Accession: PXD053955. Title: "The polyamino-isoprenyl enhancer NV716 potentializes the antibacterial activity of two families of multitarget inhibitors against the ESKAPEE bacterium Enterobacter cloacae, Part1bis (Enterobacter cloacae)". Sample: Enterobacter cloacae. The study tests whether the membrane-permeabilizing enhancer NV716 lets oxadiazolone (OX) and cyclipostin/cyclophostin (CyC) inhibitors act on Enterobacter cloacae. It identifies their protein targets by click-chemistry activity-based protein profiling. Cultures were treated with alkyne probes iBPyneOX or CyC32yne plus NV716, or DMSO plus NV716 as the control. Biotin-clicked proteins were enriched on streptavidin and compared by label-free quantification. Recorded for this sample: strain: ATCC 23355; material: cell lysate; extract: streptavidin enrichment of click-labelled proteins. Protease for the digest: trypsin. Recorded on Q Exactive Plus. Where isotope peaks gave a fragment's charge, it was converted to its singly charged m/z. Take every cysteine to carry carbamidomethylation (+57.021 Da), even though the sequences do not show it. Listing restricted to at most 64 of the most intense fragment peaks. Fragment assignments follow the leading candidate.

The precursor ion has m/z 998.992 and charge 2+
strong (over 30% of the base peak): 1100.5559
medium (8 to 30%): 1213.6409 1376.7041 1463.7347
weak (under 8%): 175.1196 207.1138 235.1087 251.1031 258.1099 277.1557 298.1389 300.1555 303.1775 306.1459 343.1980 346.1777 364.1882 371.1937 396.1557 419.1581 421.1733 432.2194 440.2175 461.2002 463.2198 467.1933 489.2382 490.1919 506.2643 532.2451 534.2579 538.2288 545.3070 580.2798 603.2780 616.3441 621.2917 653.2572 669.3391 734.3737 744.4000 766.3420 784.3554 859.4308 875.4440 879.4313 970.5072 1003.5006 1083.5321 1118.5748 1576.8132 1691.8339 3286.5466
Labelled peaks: [(175.1196, "y1+"), (207.1138, "a2+"), (235.1087, "b2+"), (251.1031, "internal SY"), (258.1099, "internal EQ"), (277.1557, "internal YL"), (300.1555, "internal ADL"), (303.1775, "y2+"), (306.1459, "b3+"), (346.1777, "internal LSY-H2O"), (364.1882, "internal LSY"), (371.1937, "internal LEQ"), (421.1733, "b4+"), (432.2194, "y3+"), (506.2643, "a5+"), (534.2579, "b5+"), (545.3070, "y4+"), (603.2780, "b6-H2O+"), (616.3441, "y5+"), (621.2917, "b6+"), (669.3391, "internal PQMQAL"), (744.4000, "y6+"), (766.3420, "b7-H2O+"), (784.3554, "b7+"), (875.4440, "y7+"), (879.4313, "b8-H2O+"), (1003.5006, "y8+"), (1083.5321, "y9-NH3+"), (1100.5559, "y9+"), (1213.6409, "y10+"), (1376.7041, "y11+"), (1463.7347, "y12+"), (1576.8132, "y13+"), (1691.8339, "y14+")]
Assignment: YAADLSYLPQMQALEQR
Estimated probability: 99%
Formula: C88H137N23O28S | Calculated monoisotopic mass: 1995.9724 Da | Cleavages seen: 15 of 16 | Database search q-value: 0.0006 | Residues whose order the peaks leave open: Y1-A2